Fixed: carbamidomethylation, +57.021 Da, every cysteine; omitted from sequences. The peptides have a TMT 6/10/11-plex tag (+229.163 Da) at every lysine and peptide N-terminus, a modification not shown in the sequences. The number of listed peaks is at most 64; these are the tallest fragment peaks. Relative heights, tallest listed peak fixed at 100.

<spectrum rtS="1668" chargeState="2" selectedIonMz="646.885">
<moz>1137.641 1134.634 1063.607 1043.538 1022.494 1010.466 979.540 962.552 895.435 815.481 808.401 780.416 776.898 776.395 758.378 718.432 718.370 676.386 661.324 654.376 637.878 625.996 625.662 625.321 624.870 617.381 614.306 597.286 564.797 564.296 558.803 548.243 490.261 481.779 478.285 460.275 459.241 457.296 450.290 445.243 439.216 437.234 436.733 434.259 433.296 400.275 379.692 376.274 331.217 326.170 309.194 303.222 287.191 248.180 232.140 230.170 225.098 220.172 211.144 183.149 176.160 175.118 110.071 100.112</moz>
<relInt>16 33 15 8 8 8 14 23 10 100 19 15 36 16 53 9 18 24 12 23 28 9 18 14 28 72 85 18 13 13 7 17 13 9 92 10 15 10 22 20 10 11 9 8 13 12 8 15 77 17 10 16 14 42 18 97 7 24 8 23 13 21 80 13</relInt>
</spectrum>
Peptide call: TFPTPSGK
Estimated probability: 99%
Modified residues: only the fixed ones
Chemical formula: C54[13C]8H99N11[15N]2O16
Bond coverage: 6 of 7
Assigned peaks: 230.170 cleaved tag, 303.222 a_1, 309.194 y_4 2+, 331.217 b_1, 376.274 y_1, 433.296 y_2, 450.290 a_2, 460.275 b_2-H2O, 478.285 b_2, 481.779 y_7 2+, 617.381 y_4, 637.878 parent-H2O 2+, 676.386 b_4, 718.432 y_5, 815.481 y_6, 962.552 y_7

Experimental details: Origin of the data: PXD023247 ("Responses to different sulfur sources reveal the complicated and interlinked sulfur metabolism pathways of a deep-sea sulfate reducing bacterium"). The material is from Oceanidesulfovibrio marinus. Recorded for this sample: run type: fraction series; strain: CS1; material: cells. Proteins were subjected to digestion with trypsin. MS/MS on Q Exactive Plus, fragmentation by HCD.